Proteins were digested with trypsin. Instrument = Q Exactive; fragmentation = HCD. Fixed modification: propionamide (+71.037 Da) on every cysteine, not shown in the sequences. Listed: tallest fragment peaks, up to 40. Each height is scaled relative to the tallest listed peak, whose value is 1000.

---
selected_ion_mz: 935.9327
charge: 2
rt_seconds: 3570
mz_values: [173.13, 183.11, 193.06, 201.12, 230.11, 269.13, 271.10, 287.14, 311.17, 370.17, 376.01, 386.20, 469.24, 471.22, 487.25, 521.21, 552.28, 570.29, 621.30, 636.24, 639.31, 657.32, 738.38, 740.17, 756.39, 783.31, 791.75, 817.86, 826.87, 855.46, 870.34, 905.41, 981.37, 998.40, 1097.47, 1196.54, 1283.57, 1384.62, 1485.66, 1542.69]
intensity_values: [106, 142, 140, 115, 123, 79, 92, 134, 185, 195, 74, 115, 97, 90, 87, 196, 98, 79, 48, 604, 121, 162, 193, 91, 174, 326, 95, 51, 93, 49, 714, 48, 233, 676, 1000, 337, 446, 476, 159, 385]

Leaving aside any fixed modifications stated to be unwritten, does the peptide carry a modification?
Yes, the peptide has deamidation on N13.

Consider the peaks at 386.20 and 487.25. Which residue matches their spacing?
With a residue mass of 101.05, threonine (T) matches the gap of 101.05.

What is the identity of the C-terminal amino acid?
Cysteine [C].

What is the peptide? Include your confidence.
VTQGTTSVVQSFN(deam)RGDC
Estimated probability: 0.99
Other possibilities: n/a

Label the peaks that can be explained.
173.13 a2 | 183.11 b2-H2O | 193.06 y1 | 201.12 b2 | 230.11 internal TQ | 269.13 internal TQG-H2O | 287.14 internal TQG | 311.17 b3-H2O | 386.20 b4 | 469.24 b5-H2O | 487.25 b5 | 521.21 y4 | 570.29 b6-H2O | 636.24 y5 | 657.32 b7-H2O | 756.39 b8-H2O | 783.31 y6 | 826.87 y15-H2O++ | 855.46 b9-H2O | 870.34 y7 | 981.37 y8-NH3 | 998.40 y8 | 1097.47 y9 | 1196.54 y10 | 1283.57 y11 | 1384.62 y12 | 1485.66 y13 | 1542.69 y14

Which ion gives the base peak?
You are looking at y9 at m/z 1097.47, which corresponds to the last 9 residues (VQSFNRGDC), charge 1+.